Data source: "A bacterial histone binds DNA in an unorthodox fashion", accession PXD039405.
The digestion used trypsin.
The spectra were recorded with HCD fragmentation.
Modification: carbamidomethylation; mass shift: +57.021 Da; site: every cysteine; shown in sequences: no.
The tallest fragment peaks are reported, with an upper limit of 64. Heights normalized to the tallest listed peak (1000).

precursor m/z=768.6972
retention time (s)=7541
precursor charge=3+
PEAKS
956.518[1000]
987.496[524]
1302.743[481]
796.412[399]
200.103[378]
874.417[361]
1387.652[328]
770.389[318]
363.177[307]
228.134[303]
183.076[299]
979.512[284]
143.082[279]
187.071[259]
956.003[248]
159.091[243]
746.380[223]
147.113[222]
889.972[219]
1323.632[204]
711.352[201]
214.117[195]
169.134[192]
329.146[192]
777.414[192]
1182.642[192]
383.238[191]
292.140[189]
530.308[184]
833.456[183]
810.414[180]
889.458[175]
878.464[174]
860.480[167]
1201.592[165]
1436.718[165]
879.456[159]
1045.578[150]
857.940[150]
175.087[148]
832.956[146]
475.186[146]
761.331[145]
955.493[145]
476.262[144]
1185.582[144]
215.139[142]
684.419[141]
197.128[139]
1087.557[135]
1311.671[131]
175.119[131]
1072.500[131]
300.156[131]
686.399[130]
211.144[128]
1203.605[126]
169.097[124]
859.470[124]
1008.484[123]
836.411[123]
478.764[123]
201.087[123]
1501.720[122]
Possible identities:
- AAAESGEWVWNM(+15.99)PLTDFHVK (confidence 0.65)
- AAAESGEW(+15.99)VWNMPLTDFHVK (confidence 0.10)
- AAAESGEWVW(+15.99)NMPLTDFHVK (confidence 0.10)
The doubt is over which residue is modified.
Protein: Probable cytosol aminopeptidase (pepA, Q6MH10)
Matched peaks, assuming the first:
  143.082 b2
  147.113 y1
  159.091 immonium W
  214.117 b3
  383.238 y3
  478.764 y8++
  530.308 y4
  746.380 y6
  836.411 y13-NH3++
  859.470 y7
  956.518 y8
  1072.500 y18-H2O++
Further peaks fit a co-eluting peptide: GELNILPGHAPLITTLETGVMK (3+, m/z 768.76): b2 187.071, b3 300.156, y7 777.414, y8 878.464, y9 979.512